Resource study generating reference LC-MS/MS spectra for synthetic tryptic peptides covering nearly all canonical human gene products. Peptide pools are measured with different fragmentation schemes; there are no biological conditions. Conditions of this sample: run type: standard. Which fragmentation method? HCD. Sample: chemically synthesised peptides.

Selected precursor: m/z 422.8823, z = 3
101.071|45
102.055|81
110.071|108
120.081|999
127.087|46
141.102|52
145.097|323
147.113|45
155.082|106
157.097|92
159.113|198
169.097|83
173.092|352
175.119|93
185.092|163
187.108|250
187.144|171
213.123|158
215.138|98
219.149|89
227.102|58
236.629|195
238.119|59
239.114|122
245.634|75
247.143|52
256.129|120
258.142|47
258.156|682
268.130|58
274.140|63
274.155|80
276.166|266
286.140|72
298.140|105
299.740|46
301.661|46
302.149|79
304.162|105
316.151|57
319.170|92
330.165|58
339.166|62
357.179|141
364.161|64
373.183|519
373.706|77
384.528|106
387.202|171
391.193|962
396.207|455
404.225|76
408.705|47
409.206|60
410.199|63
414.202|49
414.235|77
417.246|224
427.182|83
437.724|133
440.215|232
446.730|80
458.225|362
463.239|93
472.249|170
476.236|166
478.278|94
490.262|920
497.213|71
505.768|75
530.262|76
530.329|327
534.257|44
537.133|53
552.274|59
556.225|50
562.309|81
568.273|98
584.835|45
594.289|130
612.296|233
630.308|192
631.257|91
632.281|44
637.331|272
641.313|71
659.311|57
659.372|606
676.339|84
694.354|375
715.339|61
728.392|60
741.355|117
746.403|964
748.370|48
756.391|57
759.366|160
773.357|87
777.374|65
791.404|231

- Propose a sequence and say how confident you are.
  TATTTPGFVDTR (confidence 0.99)

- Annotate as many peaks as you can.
  120.081 (immonium F), 391.193 (y3+), 490.262 (y4+), 258.156 (y2-H2O+), 373.183 (y3-H2O+), 396.207 (y7++), 694.354 (y6+), 458.225 (b5-H2O+), 173.092 (b2+), 145.097 (a2+), 637.331 (y5+), 276.166 (y2+), 612.296 (b7-H2O+), 791.404 (y7+), 236.629 (y4-H2O++), 630.308 (b7+), 387.202 (y7-H2O++), 472.249 (y4-H2O+), 476.236 (b5+), 759.366 (b8-H2O+), 357.179 (b4-H2O+), 437.724 (y8-H2O++), 256.129 (b3-H2O+), 155.082 (b2-H2O+), 298.140 (int(VDT-H2O)), 175.119 (y1+), 319.170 (y5++), 219.149 (int(FV-CO)), 676.339 (y6-H2O+), 446.730 (y8++), 302.149 (int(PGF)), 245.634 (y4++), 777.374 (b8+), 274.140 (b3+), 339.166 (y6-NH3++), 316.151 (int(VDT)), 247.143 (int(FV))

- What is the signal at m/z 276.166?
  m/z 276.166 is assigned as y2+, that is, the last 2 residues (TR), charge 1+.

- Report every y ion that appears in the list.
  y1, y2, y3, y4, y5, y6, y7 and y8.

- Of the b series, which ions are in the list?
  b2, b3, b5, b7 and b8.

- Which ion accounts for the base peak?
  The m/z 120.081 peak is immonium F, meaning the immonium ion of phenylalanine.